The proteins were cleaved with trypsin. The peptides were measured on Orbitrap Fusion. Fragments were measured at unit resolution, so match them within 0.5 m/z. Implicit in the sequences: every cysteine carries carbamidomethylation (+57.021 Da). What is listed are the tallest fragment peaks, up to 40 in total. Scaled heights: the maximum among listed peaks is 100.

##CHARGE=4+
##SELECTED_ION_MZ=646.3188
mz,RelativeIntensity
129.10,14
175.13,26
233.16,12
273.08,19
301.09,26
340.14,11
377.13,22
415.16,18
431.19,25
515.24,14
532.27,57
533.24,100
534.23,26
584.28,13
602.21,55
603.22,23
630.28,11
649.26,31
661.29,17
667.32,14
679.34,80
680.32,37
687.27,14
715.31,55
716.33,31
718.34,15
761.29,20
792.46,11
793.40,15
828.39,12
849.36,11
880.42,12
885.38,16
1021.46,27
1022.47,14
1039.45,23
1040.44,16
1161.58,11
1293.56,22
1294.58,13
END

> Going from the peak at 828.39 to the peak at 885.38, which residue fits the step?
The distance between the peaks is 56.99, which fits the residue mass of glycine (G), 57.02.

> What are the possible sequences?
HYTAELLGFEKPYANSLDGVSDR (very high)

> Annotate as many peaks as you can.
533.24 → y5
715.31 → b6
602.21 → b5
716.33 → b6 M+1
534.23 → y5 M+1
175.13 → y1
301.09 → b2
603.22 → b5 M+1
377.13 → y3
1293.56 → y12
761.29 → y7
273.08 → a2 or y2-17
415.16 → b7(2+)
661.29 → y18(3+)
885.38 → b8
687.27 → a6
515.24 → y5-18
1294.58 → y12 M+1
584.28 → b5-18
828.39 → b7
1161.58 → b10
630.28 → y6-18
849.36 → y15(2+)

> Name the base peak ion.
You are looking at y5 at m/z 533.24, which corresponds to the last 5 residues (GVSDR), charge 1+.